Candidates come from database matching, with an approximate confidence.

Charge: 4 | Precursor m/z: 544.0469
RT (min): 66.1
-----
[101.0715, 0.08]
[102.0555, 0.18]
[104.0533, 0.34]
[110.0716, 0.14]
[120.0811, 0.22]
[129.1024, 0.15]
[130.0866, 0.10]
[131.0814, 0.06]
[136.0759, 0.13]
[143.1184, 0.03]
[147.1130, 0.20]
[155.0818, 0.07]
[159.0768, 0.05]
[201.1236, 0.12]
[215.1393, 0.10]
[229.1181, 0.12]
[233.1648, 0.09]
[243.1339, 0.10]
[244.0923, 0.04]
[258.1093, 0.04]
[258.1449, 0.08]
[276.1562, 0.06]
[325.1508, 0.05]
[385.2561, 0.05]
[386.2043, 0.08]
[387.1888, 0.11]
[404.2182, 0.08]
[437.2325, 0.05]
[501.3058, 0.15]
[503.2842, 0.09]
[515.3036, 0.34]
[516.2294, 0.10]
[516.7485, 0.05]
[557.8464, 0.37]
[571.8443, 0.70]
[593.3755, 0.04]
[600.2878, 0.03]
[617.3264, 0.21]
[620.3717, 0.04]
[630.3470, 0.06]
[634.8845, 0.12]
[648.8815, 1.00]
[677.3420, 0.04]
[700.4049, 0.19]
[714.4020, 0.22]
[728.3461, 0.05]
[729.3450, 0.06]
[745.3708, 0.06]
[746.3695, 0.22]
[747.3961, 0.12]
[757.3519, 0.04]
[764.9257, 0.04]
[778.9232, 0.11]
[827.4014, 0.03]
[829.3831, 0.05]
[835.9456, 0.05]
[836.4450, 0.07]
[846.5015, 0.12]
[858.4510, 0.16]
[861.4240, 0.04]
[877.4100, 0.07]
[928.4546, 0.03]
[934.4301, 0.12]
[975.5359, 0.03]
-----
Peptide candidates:
  QLFRRVASALPGMENVQEK, probability 99%
Formula: C94H157N29O28S
Precursor mass error: +5.1 ppm
Intensity explained: 64%
Backbone bonds with an ion: 10 of 18
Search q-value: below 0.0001
Fragment assignments:
mz,ion
648.8815,b12++
571.8443,b10++
104.0533,immonium M
515.3036,b9++
120.0811,immonium F
746.3695,y6
714.4020,b13++
617.3264,y5
147.1130,y1
102.0555,immonium E
129.1024,y1-H2O
934.4301,y8
387.1888,y3-NH3
778.9232,b14++
130.0866,y1-NH3
503.2842,y4
404.2182,y3
258.1449,y2-H2O
386.2043,y3-H2O
101.0715,a1
836.4450,b15++ M+1
155.0818,internal PG
877.4100,y7
276.1562,y2
131.0814,internal AS-CO
729.3450,y6-NH3
835.9456,b15++
159.0768,internal AS
258.1093,internal QE
620.3717,b11++
244.0923,internal EN

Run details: In terms of species, the sample is from Mus musculus. Experimental condition: strain: C57BL/10J; extract: SDS lysate, MED FASP LysC and trypsin digest. Cleavage enzyme: trypsin. Run on Q Exactive HF, fragmented with HCD.